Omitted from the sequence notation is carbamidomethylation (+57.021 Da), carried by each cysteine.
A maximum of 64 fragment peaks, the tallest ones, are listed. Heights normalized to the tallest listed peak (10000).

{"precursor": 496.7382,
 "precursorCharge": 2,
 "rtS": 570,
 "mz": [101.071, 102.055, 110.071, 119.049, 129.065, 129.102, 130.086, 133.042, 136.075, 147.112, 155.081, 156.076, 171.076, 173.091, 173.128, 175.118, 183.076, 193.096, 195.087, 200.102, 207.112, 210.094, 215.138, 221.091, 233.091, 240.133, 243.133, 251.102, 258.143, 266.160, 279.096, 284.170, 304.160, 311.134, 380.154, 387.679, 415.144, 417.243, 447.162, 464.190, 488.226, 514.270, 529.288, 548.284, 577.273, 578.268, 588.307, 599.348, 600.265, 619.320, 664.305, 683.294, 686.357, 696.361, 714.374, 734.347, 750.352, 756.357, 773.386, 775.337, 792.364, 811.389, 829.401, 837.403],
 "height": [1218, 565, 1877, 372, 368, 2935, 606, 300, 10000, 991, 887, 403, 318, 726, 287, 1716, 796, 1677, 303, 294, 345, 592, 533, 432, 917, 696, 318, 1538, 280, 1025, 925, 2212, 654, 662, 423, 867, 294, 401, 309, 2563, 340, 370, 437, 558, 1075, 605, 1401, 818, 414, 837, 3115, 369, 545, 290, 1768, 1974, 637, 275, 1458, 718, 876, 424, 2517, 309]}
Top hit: YDDTTIHK
Match probability: 99%
Other candidates: none close
Modifications: none
Mass error: +0.8 ppm
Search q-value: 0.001
Order taken from the database: T4-I6
Peaks accounted for: 110.071 = imm(H), 129.102 = y1-H2O, 130.086 = y1-NH3, 136.075 = imm(Y), 147.112 = y1, 251.102 = a2, 266.160 = y2-H2O, 279.096 = b2, 284.170 = y2, 488.226 = parent-NH3++, 599.348 = y5, 696.361 = y6-H2O, 714.374 = y6, 811.389 = y7-H2O, 829.401 = y7

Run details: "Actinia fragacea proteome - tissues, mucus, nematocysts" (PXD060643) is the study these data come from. Sample source (organism): Actinia fragacea. Conditions of this sample: extract: SDT buffer protein extract, trypsin digest. Peptides were generated by digestion with trypsin. The instrument used was Q Exactive HF.